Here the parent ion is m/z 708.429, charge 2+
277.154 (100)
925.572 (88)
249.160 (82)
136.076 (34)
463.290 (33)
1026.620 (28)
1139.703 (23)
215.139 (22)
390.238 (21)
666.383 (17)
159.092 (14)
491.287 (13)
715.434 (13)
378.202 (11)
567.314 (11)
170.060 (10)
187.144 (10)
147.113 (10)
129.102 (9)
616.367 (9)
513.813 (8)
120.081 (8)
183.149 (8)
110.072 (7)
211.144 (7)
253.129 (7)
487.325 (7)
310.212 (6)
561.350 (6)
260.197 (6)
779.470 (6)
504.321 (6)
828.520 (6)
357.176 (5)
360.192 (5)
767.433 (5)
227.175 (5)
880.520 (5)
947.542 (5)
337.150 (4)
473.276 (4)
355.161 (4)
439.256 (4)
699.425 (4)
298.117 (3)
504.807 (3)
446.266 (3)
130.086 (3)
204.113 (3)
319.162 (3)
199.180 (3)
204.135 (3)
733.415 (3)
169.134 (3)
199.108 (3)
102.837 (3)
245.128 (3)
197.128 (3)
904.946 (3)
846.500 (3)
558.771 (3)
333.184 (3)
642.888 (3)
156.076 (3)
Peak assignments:
277.154  b2
925.572  y8
249.160  a2
136.076  imm. Y
463.290  y8++
1026.620  y9
1139.703  y10
215.139  int(LT)
390.238  b3
666.383  int(PIVEQV)
491.287  b4
715.434  y6
378.202  int(YLT)
567.314  int(PIVEQ)
187.144  int(LT-CO)
147.113  y1
129.102  y1-H2O
616.367  y5
513.813  y9++
183.149  int(PI-CO)
211.144  int(PI)
487.325  y4
310.212  int(PIV)
561.350  y10-H2O++
260.197  y2
828.520  y7
357.176  int(VEQ)
360.192  int(YLT-H2O)
473.276  b4-H2O
439.256  int(PIVE)
699.425  precursor-H2O++
504.807  y9-H2O++
130.086  y1-NH3
199.108  int(TP)
197.128  int(LT-H2O)
642.888  y11-H2O++
ID: LYLTPIVEQVIK
Assignment confidence: very high, 99%
PTMs: none | Molecular formula: C68H114N14O18 | Calculated monoisotopic mass: 1414.8436 Da | Bond coverage: 9 of 11 | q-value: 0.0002 | From protein: Cytochrome b-c1 complex subunit 7 (PSYICH_LOCUS14193, A0A9P0GG24) | Residues whose order the peaks leave open: L1-Y2, Q9-V10

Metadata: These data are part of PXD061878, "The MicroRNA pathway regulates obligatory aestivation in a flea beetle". Origin (species): Psylliodes chrysocephalus. Sample conditions: material: whole body, adult females (pool of 4). Enzyme used for proteolysis: trypsin. Acquired on Q Exactive with HCD.